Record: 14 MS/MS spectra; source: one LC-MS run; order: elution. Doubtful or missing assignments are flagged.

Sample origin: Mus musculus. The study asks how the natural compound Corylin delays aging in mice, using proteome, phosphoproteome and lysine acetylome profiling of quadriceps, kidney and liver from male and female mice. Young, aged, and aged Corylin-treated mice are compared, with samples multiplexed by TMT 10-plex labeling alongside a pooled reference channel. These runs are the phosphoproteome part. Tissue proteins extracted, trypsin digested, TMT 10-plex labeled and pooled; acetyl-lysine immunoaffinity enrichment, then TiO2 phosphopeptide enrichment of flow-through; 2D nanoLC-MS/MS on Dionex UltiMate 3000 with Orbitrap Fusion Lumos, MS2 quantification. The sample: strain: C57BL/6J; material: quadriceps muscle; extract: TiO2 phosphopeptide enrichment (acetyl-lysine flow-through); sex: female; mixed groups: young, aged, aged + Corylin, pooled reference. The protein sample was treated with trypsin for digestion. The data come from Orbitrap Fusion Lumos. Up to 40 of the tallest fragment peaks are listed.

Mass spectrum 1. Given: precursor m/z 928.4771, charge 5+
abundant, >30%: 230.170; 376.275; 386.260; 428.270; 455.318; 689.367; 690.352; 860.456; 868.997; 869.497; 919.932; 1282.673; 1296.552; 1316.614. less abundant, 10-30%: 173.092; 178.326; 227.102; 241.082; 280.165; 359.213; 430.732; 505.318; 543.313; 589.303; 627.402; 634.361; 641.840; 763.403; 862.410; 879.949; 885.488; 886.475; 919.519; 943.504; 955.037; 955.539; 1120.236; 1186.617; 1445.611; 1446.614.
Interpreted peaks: 376.275 (y1 +K(+229.16)); 505.318 (y2 +E); 634.361 (y3 +E); 763.403 (y4 +E); 860.456 (y5 +P); 430.732 (y5²⁺); 1282.673 (y9); 641.840 (y9²⁺); 868.997 (y11²⁺ +PK(+229.16)); 919.519 (y12²⁺ +T); 955.037 (y13²⁺ +A); 359.213 (b1 +(+229.16)-E); 589.303 (b3 +TQ(+0.98)); 690.352 (b4 +T); 886.475 (b6 +PV); 1186.617 (b9 +TAQ); 885.488 (b12²⁺ +PK(+229.16)E); 173.092 (int. TA); 227.102 (int. EP); 455.318 (int. PK(+229.16)); 627.402 (int. ATPK(+229.16)); 230.170 (intact tag); 869.497 (y11²⁺ 13C); 955.539 (y13²⁺ 13C)
Peptide: (+229.16)-ETQ(+0.98)TPVTAQPK(+229.16)EDEEEEDDVATPK(+229.16)PPVEPEEEK(+229.16), probability 0.85
Molecular formula: C189[13C]16H325N41[15N]4O75
Backbone bonds with an ion: 15 of 32
Taxon: Mus musculus
Order not fixed by the main ion series: T2-Q3, P5-V6, T7-Q9, P10-E12, D13-V20, P23-K24, P25-E28

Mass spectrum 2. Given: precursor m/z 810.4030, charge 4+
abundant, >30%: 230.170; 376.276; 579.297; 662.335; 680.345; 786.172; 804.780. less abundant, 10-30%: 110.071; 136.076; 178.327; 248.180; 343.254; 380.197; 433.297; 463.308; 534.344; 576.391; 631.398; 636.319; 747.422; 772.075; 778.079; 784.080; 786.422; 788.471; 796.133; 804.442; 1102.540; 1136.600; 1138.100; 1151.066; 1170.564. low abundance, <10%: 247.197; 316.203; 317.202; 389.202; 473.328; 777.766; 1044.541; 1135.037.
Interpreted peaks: 376.276 (y1 +K(+229.16)); 463.308 (y2 +S); 576.391 (y3 +I); 1170.564 (y7); 317.202 (b1 +(+229.16)-S); 579.297 (b3 +FD); 680.345 (b4 +T); 662.335 (b4-H2O); 389.202 (int. TSIS); 110.071 (H immonium); 136.076 (Y immonium); 230.170 (intact tag)
Peptide: (+229.16)-SFDTPPPPM(+15.99)DEK(+229.16)HNYY(+79.97)TSISK(+229.16) selected as M+1, probability 0.40; alternatively (+229.16)-SFDTPPPPM(+15.99)DEK(+229.16)HNY(+79.97)YTSISK(+229.16) selected as M+1, probability 0.25; alternatively (+229.16)-SFDTPPPPM(+15.99)DEK(+229.16)HNYYTS(+79.97)ISK(+229.16) selected as M+1, probability 0.10; alternatively (+229.16)-SFDTPPPPM(+15.99)DEK(+229.16)HNYYT(+79.97)SISK(+229.16) selected as M+1, probability 0.05
These differ only in where the modification sits.

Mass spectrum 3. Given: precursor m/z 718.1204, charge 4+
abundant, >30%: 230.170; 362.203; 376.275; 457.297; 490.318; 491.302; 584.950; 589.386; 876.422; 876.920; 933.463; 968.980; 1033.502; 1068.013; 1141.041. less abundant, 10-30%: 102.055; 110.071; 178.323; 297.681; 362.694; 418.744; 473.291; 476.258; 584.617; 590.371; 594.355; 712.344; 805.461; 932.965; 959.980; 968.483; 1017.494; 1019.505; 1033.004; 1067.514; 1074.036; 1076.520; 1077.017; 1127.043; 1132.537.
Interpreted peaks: 376.275 (y1 +K(+229.16)); 490.318 (y2 +N); 589.386 (y3 +V); 805.461 (y5 +SQ(+0.98)); 959.980 (y15²⁺); 1017.494 (y16²⁺ +D); 1074.036 (y17²⁺ +L); 457.297 (b2 +(+229.16)-VQ); 594.355 (b3 +H); 297.681 (b3²⁺); 362.203 (b4²⁺ +E); 418.744 (b5²⁺ +L); 476.258 (b6²⁺ +D); 876.422 (b13²⁺); 584.617 (b13³⁺); 932.965 (b14²⁺ +I); 968.483 (b15²⁺ +A); 1033.004 (b16²⁺ +E); 1076.520 (b17²⁺ +S); 1141.041 (b18²⁺ +Q(+0.98)); 473.291 (y2-NH3); 1067.514 (b17-H2O²⁺); 1068.013 (b17-NH3²⁺); 1132.537 (b18-NH3²⁺); 102.055 (E immonium); 110.071 (H immonium); 230.170 (intact tag); 584.950 (b13³⁺ 13C); 876.920 (b13²⁺ 13C); 933.463 (b14²⁺ 13C); 968.980 (b15²⁺ 13C); 1033.502 (b16²⁺ 13C); 1077.017 (b17²⁺ 13C)
Peptide: (+229.16)-VQHELDEAEERADIAESQ(+0.98)VNK(+229.16), probability 0.95
Molecular formula: C115[13C]8H199N31[15N]2O45
Backbone bonds with an ion: 13 of 20
Order not fixed by the main ion series: V1-Q2, E7-D13

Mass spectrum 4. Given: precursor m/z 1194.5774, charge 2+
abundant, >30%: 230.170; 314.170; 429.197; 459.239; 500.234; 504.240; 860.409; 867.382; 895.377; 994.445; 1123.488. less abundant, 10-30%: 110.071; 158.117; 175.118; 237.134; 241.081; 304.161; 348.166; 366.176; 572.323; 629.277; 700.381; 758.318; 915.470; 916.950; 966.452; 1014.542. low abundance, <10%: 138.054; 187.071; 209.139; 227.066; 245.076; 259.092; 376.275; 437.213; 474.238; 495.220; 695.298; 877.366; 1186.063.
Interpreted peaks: 175.118 (y1 +R); 304.161 (y2 +E); 504.240 (y4 +AE); 860.409 (y8); 459.239 (b2 +(+229.16)-ND); 572.323 (b3 +L); 700.381 (b4 +Q); 915.470 (b6 +SQ); 1014.542 (b7 +V); 1186.063 (p-NH3²⁺); 230.170 (intact tag)
Peptide: (+229.16)-NDLQSQVQAEADGLADAEER, probability 0.40

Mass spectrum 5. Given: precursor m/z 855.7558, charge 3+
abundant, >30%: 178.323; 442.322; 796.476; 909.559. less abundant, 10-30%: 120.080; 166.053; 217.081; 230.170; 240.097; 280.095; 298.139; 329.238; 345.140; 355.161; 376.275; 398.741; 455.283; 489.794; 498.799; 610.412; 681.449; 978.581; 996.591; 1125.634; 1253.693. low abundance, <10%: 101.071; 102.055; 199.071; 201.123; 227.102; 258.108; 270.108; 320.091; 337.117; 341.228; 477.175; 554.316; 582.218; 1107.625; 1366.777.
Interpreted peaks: 166.053 (y1 +M(+15.99)); 280.095 (y2 +N); 337.117 (y3 +G); 582.218 (y6 +SGT); 329.238 (b1 +(+229.16)-V); 442.322 (b2 +I); 610.412 (b4 +PA); 681.449 (b5 +A); 796.476 (b6 +D); 909.559 (b7 +L); 996.591 (b8 +S); 1125.634 (b9 +E); 1253.693 (b10 +Q); 1366.777 (b11 +I); 320.091 (y3-NH3); 477.175 (y5-H2O); 978.581 (b8-H2O); 1107.625 (b9-H2O); 199.071 (int. SE-H2O); 201.123 (int. LS); 217.081 (int. SE); 240.097 (int. EQ-H2O); 258.108 (int. EQ); 345.140 (int. SEQ); 355.161 (int. PAAD); 101.071 (Q immonium); 102.055 (E immonium); 230.170 (intact tag)
Peptide: (+229.16)-VIPAADLSEQISTAGTEASGTGNM(+15.99), probability 0.99
Molecular formula: C103[13C]4H178N27[15N]O42S
Backbone bonds with an ion: 14 of 23
Order not fixed by the main ion series: P3-A4, S12-A18, S19-T21

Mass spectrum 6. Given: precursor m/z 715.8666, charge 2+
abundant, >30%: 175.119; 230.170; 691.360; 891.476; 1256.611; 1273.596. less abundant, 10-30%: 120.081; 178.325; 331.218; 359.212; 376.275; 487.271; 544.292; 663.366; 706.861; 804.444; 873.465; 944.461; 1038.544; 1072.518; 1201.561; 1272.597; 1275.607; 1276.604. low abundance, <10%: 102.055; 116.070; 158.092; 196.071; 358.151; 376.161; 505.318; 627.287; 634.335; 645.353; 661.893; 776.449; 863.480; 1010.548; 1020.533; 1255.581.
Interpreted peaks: 175.119 (y1 +R); 627.287 (y4 +SFW(+31.99)); 944.461 (y7 +GFL); 1072.518 (y8 +Q); 359.212 (b1 +(+229.16)-E); 487.271 (b2 +Q); 544.292 (b3 +G); 691.360 (b4 +F); 804.444 (b5 +L); 891.476 (b6 +S); 1038.544 (b7 +F); 1256.611 (b8 +W(+31.99)); 158.092 (y1-NH3); 376.161 (y2-NH3); 873.465 (b6-H2O); 1020.533 (b7-H2O); 331.218 (a1); 663.366 (a4); 776.449 (a5); 863.480 (a6); 1010.548 (a7); 706.861 (p-H2O²⁺); 102.055 (E immonium); 120.081 (F immonium); 230.170 (intact tag)
Peptide: (+229.16)-EQGFLSFW(+31.99)R, probability 0.90
Molecular formula: C64[13C]4H96N15[15N]O18
Backbone bonds with an ion: 8 of 8
Taxon: Mus musculus
Order not fixed by the main ion series: none

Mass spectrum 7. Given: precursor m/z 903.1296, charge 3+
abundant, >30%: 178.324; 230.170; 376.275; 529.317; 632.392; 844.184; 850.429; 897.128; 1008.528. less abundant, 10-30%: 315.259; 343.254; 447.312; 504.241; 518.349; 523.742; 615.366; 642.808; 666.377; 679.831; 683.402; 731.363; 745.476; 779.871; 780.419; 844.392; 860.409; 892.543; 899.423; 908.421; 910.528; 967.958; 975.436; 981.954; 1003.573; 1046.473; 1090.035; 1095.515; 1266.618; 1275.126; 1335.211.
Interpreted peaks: 376.275 (y1 +K(+229.16)); 447.312 (y2 +A); 518.349 (y3 +A); 632.392 (y4 +N); 745.476 (y5 +I); 892.543 (y6 +F); 850.429 (y13²⁺); 1090.035 (y17²⁺); 343.254 (b1 +(+229.16)-L); 529.317 (b3 +GE); 666.377 (b4 +H); 780.419 (b5 +N); 1008.528 (b7 +ID); 779.871 (b12²⁺); 844.392 (b13²⁺ +E); 908.421 (b14²⁺ +Q); 981.954 (b15²⁺ +F); 1095.515 (b17²⁺ +IN); 615.366 (y4-NH3); 1003.573 (y7-NH3); 899.423 (b14-H2O²⁺); 315.259 (a1); 897.128 (p-H2O³⁺); 230.170 (intact tag)
Peptide: (+229.16)-LGEHNIDVLEGNEQFINAAK(+229.16) plus a calcium ion in place of two protons (+37.947 Da), site not determined, probability 0.90
Taxon: Sus scrofa

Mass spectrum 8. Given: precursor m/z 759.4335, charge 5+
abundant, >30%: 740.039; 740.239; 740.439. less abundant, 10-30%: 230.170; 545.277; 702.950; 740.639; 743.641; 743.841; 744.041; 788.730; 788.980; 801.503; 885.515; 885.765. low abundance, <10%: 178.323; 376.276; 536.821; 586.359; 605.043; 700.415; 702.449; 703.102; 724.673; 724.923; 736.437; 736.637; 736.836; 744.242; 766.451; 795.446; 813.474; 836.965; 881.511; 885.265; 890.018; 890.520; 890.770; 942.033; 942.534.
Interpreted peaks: 376.276 (y1 +K(+229.16)); 801.503 (y5); 795.446 (y11²⁺); 545.277 (b3 +(+229.16)-AEN(+0.98)); 536.821 (b6²⁺ +GK(+229.16)L); 586.359 (b7²⁺ +V); 605.043 (b11³⁺); 836.965 (y12-H3PO4²⁺); 942.033 (y14-H3PO4²⁺); 942.534 (b5-NH3); 230.170 (intact tag)
Peptide: (+229.16)-AEN(+0.98)GK(+229.16)LVINGK(+229.16)PIT(+79.97)IFQERDPTNIK(+229.16), probability 0.85
Molecular formula: C156[13C]16H287N38[15N]4O50P
Backbone bonds with an ion: 7 of 24
Order not fixed by the main ion series: A1-N3, G4-L6, I8-K11, P12-T14, I15-D20, P21-I24

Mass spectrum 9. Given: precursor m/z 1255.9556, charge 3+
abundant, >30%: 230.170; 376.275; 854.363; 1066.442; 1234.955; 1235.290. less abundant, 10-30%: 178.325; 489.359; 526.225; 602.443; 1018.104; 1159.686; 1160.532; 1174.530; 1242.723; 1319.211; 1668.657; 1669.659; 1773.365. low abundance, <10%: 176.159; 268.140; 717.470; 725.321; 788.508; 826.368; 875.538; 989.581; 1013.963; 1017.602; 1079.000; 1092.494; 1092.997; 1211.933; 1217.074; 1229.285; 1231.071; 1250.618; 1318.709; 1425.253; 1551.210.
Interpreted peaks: 376.275 (y1 +K(+229.16)); 489.359 (y2 +L); 602.443 (y3 +L); 717.470 (y4 +D); 788.508 (y5 +A); 875.538 (y6 +S); 989.581 (y7 +N); 1159.686 (y9 +GL); 1668.657 (b13); 1092.494 (b16²⁺ +K(+229.16)SA); 1242.723 (y10-CH4SO); 230.170 (intact tag); 1092.997 (b16²⁺ 13C); 1669.659 (b13 13C)
Peptide: (+229.16)-EEQAEPDGTEEADK(+229.16)SAYLM(+15.99)GLNSADLLK(+229.16) plus a potassium ion in place of a proton (+37.956 Da), site not determined, probability 0.40

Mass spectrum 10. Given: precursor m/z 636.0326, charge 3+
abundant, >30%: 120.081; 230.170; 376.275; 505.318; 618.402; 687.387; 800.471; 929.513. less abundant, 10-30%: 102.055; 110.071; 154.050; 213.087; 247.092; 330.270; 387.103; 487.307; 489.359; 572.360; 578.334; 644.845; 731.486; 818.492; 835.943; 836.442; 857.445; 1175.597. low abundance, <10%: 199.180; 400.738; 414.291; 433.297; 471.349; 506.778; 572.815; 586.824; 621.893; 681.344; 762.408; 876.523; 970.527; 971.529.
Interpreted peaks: 376.275 (y1 +K(+229.16)); 505.318 (y2 +E); 618.402 (y3 +L); 731.486 (y4 +L); 414.291 (b2 +(+229.16)-LA); 572.360 (b4 +SA); 687.387 (b5 +D); 800.471 (b6 +I); 929.513 (b7 +E); 487.307 (y2-H2O); 213.087 (int. ET(-18.01)); 102.055 (E immonium); 230.170 (intact tag)
Peptide: (+229.16)-LASADIET(-18.01)YLLEK(+229.16), probability 0.90
Molecular formula: C82[13C]8H146N16[15N]2O26
Backbone bonds with an ion: 9 of 12
Order not fixed by the main ion series: L1-A2, S3-A4, T8-Y9

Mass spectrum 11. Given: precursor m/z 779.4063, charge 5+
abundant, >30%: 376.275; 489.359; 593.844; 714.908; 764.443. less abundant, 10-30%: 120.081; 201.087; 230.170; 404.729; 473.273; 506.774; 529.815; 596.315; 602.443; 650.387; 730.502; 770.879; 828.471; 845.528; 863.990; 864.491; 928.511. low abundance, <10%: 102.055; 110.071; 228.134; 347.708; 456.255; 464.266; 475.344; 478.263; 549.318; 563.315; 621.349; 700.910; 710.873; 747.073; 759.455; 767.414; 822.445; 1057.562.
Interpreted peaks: 376.275 (y1 +K(+229.16)); 489.359 (y2 +I); 602.443 (y3 +L); 730.502 (y4 +Q); 845.528 (y5 +D); 473.273 (b4²⁺); 529.815 (b5²⁺ +L); 593.844 (b6²⁺ +Q); 650.387 (b7²⁺ +L); 714.908 (b8²⁺ +Q(+0.98)); 764.443 (b9²⁺ +V); 828.471 (b10²⁺ +Q); 863.990 (b11²⁺ +A); 928.511 (b12²⁺ +E); 464.266 (b4-H2O²⁺); 201.087 (int. AE); 228.134 (int. VQ); 102.055 (E immonium); 230.170 (intact tag); 864.491 (b11²⁺ 13C)
Peptide: (+229.16)-EK(+229.16)NDLQLQ(+0.98)VQAEAEGLADAEERC(+45.99)DQLIK(+229.16) selected as M+2, probability 0.90
Molecular formula: C156[13C]12H279N40[15N]3O57S2
Backbone bonds with an ion: 14 of 27
Taxon: Mus musculus
Order not fixed by the main ion series: E1-D4, A13-C23

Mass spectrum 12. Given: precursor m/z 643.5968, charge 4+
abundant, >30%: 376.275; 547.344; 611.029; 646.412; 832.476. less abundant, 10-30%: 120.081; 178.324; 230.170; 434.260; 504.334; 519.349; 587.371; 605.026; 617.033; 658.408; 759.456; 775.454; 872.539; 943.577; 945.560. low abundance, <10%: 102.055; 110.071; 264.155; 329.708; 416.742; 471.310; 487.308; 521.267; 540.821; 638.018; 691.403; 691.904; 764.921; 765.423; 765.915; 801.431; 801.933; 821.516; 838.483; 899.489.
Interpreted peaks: 376.275 (y1 +K(+229.16)); 504.334 (y2 +Q); 434.260 (b2 +(+229.16)-FG); 547.344 (b3 +I); 646.412 (b4 +V); 775.454 (b5 +E); 832.476 (b6 +G); 945.560 (b7 +L); 765.915 (b12²⁺); 801.431 (b13²⁺ +A); 487.308 (y2-NH3); 587.371 (y3-H3PO4); 658.408 (y4-H3PO4); 329.708 (y4-H3PO4²⁺); 759.456 (y5-H3PO4); 872.539 (y6-H3PO4); 943.577 (y7-H3PO4); 540.821 (y8-H3PO4²⁺); 691.403 (y11-H3PO4²⁺); 764.921 (y12-H3PO4²⁺); 899.489 (b15-H2O²⁺); 519.349 (a3); 102.055 (E immonium); 110.071 (H immonium); 120.081 (F immonium); 230.170 (intact tag); 691.904 (y11-H3PO4²⁺ 13C); 765.423 (y12-H3PO4²⁺ 13C); 801.933 (b13²⁺ 13C)
Peptide: (+229.16)-FGIVEGLM(+15.99)TTVHAITAT(+79.97)QK(+229.16), probability 0.98
Molecular formula: C106[13C]8H190N25[15N]2O35PS
Backbone bonds with an ion: 10 of 18
Order not fixed by the main ion series: F1-G2, M8-H12, I14-T17

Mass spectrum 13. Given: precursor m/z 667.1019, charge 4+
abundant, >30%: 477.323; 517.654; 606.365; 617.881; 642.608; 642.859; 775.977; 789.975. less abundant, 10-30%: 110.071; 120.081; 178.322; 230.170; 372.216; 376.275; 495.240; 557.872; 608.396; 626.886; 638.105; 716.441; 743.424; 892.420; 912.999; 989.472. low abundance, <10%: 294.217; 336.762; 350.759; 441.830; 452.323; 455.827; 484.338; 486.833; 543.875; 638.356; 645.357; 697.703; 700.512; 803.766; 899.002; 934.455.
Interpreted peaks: 376.275 (y1 +K(+229.16)); 477.323 (y2 +T); 294.217 (b1²⁺ +(+229.16)-K(+229.16)); 700.512 (b2 +L); 350.759 (b2²⁺); 455.827 (b4²⁺ +PL); 484.338 (b5²⁺ +G); 557.872 (b6²⁺ +F); 608.396 (b7²⁺ +T); 716.441 (b9-H3PO4²⁺); 789.975 (b10-H3PO4²⁺); 912.999 (b12-H3PO4²⁺); 110.071 (H immonium); 120.081 (F immonium); 230.170 (intact tag)
Peptide: (+229.16)-K(+229.16)LPLGFTFS(+79.97)FPC(+45.99)HQTK(+229.16) selected as M+1, probability 0.55

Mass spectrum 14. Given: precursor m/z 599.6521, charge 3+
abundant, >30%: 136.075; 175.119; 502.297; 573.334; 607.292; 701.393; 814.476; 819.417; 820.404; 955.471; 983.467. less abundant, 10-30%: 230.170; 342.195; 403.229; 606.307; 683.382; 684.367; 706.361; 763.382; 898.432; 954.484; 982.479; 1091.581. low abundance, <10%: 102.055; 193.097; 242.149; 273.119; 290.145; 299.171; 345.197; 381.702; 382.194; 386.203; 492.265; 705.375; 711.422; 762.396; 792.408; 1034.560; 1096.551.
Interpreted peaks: 175.119 (y1 +R); 290.145 (y2 +D); 403.229 (y3 +L); 502.297 (y4 +V); 573.334 (y5 +A); 701.393 (y6 +Q); 814.476 (y7 +I); 1034.560 (y9 +GY); 1091.581 (y10 +G); 345.197 (b1 +(+229.16)-D); 492.265 (b2 +F); 607.292 (b3 +N(+0.98)); 706.361 (b4 +V); 763.382 (b5 +G); 820.404 (b6 +G); 983.467 (b7 +Y); 1096.551 (b8 +I); 273.119 (y2-NH3); 386.203 (y3-NH3); 683.382 (y6-H2O); 684.367 (y6-NH3); 342.195 (y6-H2O²⁺); 792.408 (a6); 955.471 (a7); 242.149 (int. IQ); 299.171 (int. QAV); 136.075 (Y immonium); 230.170 (intact tag)
Peptide: (+229.16)-DFN(+0.98)VGGYIQAVLDR, probability 0.98
Molecular formula: C78[13C]4H126N19[15N]O25
Backbone bonds with an ion: 13 of 13
Order not fixed by the main ion series: none